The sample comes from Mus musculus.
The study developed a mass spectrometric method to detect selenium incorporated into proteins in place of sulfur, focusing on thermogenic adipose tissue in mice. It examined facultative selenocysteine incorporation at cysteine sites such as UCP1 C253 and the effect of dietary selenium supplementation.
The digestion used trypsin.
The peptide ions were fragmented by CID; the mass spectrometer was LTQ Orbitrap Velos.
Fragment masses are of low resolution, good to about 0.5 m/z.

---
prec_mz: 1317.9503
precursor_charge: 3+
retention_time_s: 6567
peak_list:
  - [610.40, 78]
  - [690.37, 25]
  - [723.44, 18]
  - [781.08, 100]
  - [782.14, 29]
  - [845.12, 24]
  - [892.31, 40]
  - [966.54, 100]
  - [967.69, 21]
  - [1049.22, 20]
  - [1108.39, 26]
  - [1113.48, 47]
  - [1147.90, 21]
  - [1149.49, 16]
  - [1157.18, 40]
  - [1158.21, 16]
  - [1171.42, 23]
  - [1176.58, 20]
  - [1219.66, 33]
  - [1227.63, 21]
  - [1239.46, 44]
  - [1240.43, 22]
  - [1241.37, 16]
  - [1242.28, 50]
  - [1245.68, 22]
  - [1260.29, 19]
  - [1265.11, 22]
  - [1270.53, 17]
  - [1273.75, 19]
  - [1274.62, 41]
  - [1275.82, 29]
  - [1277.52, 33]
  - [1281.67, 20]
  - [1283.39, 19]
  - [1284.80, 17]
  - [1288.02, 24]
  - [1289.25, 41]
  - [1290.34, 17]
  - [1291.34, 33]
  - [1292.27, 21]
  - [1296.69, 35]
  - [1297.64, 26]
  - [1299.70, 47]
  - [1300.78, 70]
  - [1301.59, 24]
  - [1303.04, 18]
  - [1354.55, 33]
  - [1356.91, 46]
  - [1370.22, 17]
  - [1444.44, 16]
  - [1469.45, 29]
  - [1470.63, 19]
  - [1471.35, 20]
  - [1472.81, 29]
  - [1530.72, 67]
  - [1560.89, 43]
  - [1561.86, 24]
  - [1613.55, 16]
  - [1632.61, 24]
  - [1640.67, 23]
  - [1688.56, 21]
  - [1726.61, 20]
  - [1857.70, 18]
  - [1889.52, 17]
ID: [TMT6plex]-K[TMT6plex]QGFQGDLLDGAQDYMSGLDDMTDSDSC[Nethylmaleimide]LSR (confidence 99%)
Modifications: a TMT 6/10/11-plex tag on the N-terminus, a TMT 6/10/11-plex tag on K1 and N-ethylmaleimide on C28; Calculated monoisotopic mass: 3950.8014 Da; Precursor mass error: +7.0 ppm; Share of listed intensity explained: 53%
Interpreted peaks: y_5 (690.37); y_7 (892.31); y_9 (1108.39); y_10 (1239.46); y_11 (1354.55); y_12 (1469.45); y_15 (1726.61); y_16 (1857.70); b_7 (1219.66); b_7²⁺ (610.40); b_9²⁺ (723.44); b_10 (1560.89); b_10²⁺ (781.08); b_12²⁺ (845.12); b_14²⁺ (966.54); b_16²⁺ (1113.48); b_17²⁺ (1157.18); b_19²⁺ (1242.28); b_20²⁺ (1299.70); b_21²⁺ (1356.91); b_24²⁺ (1530.72); b_30²⁺ (1889.52); b_18-H2O²⁺ (1176.58); y_10 M+1 (1240.43); y_12 M+1 (1470.63); b_10 M+1 (1561.86)